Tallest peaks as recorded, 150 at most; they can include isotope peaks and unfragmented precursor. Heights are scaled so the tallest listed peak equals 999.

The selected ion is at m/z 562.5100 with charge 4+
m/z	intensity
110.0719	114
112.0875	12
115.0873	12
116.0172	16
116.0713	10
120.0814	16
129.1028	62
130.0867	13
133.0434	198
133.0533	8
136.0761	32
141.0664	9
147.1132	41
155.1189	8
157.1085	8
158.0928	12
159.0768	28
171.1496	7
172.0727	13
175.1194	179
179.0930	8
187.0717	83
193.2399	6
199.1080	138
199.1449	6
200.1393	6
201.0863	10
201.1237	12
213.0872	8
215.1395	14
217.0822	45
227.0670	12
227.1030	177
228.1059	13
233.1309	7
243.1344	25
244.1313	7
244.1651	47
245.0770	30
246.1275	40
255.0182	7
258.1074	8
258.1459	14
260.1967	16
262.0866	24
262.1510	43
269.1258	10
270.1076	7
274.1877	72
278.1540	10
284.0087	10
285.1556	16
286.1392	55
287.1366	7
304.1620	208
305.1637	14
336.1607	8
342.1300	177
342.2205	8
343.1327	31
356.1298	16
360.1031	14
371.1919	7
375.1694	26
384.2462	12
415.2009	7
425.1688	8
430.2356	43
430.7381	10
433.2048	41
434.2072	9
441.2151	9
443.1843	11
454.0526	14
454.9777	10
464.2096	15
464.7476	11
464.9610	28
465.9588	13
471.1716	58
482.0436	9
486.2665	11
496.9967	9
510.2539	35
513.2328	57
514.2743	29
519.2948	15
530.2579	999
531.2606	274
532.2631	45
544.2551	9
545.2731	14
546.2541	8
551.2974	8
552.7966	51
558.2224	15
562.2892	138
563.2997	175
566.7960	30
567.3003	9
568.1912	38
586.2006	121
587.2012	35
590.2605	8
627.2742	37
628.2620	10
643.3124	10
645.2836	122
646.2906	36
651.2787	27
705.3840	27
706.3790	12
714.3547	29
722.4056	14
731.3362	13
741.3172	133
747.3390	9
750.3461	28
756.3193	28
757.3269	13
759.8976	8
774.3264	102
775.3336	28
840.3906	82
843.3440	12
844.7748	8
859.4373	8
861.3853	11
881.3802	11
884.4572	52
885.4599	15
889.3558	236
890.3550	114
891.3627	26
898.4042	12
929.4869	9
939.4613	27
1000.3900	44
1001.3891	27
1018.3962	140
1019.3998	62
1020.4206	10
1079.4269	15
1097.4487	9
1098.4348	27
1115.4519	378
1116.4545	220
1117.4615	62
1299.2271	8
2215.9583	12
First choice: RARPSPGHC[Carbamidomethyl]LPEDEDPEER
Reliability: confident
Mods: carbamidomethylation on C9 | Chemical formula: C91H143N31O34S | Mass error: -1.1 ppm | Backbone bonds with an ion: 13 of 18 | Species: Homo sapiens
Assignments:
530.2579  y4+
1115.4519  y9+
531.2606  y4+ isotope
889.3558  y7+
1116.4545  y9+ isotope
304.1620  y2+
133.0434  imm. C(cam)
175.1194  y1+
227.1030  int PE
342.1300  int PED
1018.3962  y8+
199.1080  int PE-CO
645.2836  y5+
586.2006  int PEDED
110.0719  imm. H
890.3550  y7+ isotope
774.3264  y6+
1117.4615  y9+ 2nd isotope
1019.3998  y8+ isotope
471.1716  int PEDE
513.2328  y4-NH3+
217.0822  int ED-CO
532.2631  y4+ 2nd isotope
1000.3900  y8-H2O+
430.2356  b8++
433.2048  y3+
627.2742  y5-H2O+
646.2906  y5+ isotope
587.2012  int PEDED isotope
510.2539  b9++
343.1327  int PED isotope
566.7960  b10++
245.0770  int ED
775.3336  y6+ isotope
756.3193  y6-H2O+
1098.4348  y9-NH3+
705.3840  b7-NH3+
1001.3891  y8-H2O+ isotope
891.3627  y7+ 2nd isotope
558.2224  y9++
305.1637  y2+ isotope
360.1031  int DED
722.4056  b7+
228.1059  int PE isotope
757.3269  y6-H2O+ isotope
384.2462  b3+
158.0928  y1-NH3+
112.0875  imm. R-NH3
227.0670  int ED-H2O
430.7381  b8++ isotope
628.2620  y5-NH3+
1097.4487  y9-H2O+
567.3003  b10++ isotope
434.2072  y3+ isotope
213.0872  int DP
157.1085  y1-H2O+
287.1366  y2-NH3+

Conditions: Sample: Homo sapiens. Recorded for this sample: strain: HEK293T; material: cells; method: Q Exactive, data-dependent MS/MS. Peptides were produced with trypsin as the protease. Frag. method: HCD.